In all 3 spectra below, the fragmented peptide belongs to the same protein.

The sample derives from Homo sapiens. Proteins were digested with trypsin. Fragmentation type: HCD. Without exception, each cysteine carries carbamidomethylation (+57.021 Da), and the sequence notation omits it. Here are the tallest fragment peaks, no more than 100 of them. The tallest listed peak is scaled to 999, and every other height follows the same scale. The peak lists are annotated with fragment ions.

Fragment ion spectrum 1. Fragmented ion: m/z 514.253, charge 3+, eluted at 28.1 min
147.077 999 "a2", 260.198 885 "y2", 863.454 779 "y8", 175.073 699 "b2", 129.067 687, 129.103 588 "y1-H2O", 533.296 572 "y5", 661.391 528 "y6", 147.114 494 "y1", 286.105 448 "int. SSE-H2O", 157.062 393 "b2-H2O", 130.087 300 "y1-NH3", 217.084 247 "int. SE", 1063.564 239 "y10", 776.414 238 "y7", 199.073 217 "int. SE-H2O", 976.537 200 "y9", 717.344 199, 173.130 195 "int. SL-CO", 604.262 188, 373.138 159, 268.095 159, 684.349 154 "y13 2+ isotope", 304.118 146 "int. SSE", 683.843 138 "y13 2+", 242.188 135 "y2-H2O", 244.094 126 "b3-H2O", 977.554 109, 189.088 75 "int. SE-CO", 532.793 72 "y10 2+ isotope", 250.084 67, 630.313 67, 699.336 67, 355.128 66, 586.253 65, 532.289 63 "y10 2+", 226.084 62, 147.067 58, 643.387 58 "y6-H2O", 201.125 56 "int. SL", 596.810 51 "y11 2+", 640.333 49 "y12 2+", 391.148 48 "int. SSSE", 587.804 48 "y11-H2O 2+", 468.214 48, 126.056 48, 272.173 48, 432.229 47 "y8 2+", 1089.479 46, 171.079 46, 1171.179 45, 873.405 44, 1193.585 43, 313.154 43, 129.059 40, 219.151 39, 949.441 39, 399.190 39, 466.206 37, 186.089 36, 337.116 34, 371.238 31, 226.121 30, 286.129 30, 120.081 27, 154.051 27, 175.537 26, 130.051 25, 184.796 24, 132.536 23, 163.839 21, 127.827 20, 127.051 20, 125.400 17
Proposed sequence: SSSSESLSDKGSELK, probability 99%

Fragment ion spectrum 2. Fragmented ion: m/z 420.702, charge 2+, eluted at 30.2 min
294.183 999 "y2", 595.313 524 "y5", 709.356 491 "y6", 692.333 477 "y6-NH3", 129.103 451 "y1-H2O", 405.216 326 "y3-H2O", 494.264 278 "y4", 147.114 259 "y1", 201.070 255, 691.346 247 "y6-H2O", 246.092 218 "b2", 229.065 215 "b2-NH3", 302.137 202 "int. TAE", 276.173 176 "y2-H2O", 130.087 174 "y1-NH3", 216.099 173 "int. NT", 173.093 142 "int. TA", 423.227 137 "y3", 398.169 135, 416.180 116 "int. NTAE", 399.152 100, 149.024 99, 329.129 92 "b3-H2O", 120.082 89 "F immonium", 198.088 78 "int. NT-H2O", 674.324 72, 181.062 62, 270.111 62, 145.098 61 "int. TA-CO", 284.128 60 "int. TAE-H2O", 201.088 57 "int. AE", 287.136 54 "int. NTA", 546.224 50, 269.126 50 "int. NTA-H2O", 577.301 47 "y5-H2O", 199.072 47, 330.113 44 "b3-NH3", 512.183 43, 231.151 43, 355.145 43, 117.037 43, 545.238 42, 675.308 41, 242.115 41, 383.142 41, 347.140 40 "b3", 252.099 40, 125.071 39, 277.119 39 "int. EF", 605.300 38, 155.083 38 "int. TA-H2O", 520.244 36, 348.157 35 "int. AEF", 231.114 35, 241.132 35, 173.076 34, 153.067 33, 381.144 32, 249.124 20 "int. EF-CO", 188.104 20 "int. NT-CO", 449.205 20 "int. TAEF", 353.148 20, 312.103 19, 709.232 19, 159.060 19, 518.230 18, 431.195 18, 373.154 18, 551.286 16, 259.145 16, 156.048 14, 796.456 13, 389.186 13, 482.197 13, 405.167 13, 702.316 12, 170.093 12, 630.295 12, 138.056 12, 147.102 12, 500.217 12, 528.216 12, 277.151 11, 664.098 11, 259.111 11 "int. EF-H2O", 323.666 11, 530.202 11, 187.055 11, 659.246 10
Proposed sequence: MNTAEFK, probability 99%

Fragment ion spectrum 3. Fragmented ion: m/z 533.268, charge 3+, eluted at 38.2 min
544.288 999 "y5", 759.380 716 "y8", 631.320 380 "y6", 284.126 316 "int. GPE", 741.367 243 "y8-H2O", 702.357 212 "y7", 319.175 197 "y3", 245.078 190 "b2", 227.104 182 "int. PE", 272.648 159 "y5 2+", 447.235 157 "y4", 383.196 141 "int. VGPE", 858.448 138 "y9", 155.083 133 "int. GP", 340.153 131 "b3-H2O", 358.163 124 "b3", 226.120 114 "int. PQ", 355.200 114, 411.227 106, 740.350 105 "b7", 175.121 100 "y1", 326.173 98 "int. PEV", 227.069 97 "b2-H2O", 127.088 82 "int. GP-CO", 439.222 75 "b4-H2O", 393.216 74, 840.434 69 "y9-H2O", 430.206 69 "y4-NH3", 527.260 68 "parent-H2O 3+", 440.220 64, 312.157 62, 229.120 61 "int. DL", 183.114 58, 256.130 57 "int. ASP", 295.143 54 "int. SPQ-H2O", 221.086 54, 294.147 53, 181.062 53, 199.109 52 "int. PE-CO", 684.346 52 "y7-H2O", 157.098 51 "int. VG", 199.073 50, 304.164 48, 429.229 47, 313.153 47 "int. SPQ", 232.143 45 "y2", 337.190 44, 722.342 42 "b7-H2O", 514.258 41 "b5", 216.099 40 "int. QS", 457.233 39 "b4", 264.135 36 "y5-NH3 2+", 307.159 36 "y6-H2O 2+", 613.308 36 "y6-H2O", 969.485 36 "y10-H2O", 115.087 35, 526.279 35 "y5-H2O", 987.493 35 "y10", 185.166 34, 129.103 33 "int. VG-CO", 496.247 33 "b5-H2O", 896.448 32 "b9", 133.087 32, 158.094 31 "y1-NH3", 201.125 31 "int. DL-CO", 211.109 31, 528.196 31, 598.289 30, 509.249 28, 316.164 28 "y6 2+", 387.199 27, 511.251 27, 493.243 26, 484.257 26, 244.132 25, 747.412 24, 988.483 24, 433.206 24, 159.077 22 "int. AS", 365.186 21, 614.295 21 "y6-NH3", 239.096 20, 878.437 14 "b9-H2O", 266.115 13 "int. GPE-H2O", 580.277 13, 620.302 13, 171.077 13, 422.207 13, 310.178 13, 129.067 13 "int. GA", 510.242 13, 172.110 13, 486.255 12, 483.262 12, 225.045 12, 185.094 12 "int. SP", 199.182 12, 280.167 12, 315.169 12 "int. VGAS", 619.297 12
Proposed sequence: EDLVGPEVGASPQSGR, probability 99%

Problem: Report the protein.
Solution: Ras-specific guanine nucleotide-releasing factor RalGPS2 (RALGPS2, Q86X27).

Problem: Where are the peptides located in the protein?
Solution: SSSSESLSDKGSELK (21-35), EDLVGPEVGASPQSGR (298-313), MNTAEFK (352-358).

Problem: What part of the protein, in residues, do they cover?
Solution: covered=38; length=583 residues; coverage=7%